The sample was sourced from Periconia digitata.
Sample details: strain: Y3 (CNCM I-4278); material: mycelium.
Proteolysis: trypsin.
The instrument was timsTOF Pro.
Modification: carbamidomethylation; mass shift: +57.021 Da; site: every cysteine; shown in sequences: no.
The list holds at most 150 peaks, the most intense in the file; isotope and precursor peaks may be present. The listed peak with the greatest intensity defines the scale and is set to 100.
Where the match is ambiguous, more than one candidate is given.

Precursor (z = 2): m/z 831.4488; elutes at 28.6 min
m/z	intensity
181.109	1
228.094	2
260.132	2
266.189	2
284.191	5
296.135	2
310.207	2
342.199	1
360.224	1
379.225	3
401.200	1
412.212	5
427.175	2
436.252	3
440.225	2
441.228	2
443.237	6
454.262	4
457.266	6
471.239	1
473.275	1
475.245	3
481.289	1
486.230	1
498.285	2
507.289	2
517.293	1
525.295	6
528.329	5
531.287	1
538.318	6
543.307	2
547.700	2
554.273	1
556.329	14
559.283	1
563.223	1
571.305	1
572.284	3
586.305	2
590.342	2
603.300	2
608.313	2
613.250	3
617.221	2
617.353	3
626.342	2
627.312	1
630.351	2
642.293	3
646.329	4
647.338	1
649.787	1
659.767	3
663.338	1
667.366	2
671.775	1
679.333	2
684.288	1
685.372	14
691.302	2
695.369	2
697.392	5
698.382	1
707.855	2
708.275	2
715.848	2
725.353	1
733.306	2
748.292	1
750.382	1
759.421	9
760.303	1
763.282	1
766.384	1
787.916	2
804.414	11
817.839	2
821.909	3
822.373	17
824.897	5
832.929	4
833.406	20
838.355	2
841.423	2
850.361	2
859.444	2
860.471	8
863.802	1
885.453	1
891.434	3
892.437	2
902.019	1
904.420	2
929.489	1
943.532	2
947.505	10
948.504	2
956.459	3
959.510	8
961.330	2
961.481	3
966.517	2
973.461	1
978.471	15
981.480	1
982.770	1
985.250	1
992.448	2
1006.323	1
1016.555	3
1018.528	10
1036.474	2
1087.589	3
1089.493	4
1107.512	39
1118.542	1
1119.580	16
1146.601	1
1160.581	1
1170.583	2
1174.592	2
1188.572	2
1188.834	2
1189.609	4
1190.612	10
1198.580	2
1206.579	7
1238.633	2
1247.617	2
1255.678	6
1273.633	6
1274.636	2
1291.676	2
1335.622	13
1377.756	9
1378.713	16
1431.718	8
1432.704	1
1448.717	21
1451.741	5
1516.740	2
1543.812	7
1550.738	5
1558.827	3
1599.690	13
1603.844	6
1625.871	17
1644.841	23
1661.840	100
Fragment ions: 1119.580 y11, 1378.713 y14, 947.505 y9, 1018.528 y10, 1190.612 y12, 759.421 y7, 1431.718 y15-H2O, 860.471 y8, 525.295 b6-H2O, 1273.633 y13-H2O, 697.392 b8-H2O, 284.191 b3, 646.329 y6, 454.262 b5-H2O, 1016.555 b11, 1291.676 y13, 948.504 y9 isotope, 1274.636 y13-H2O isotope, 626.342 b7-H2O, 543.307 b6, 266.189 b3-H2O, 929.489 y9-H2O, 647.338 y6 isotope, 1432.704 y15-NH3, 885.453 b10-H2O, 517.293 y5
Top candidate: VIASTATASTLEEAVAK [99%]
Monoisotopic mass: 1660.8883 Da
Precursor error: -3.2 ppm
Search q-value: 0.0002
Source protein: phosphoribosylamine--glycine ligase (PDIGIT_LOCUS6912, A0A9W4XMF2)
Protein's organism: Periconia digitata
Measured neutral mass: 1660.883 Da
Residues the ladder does not order: V1-A3, E13-K17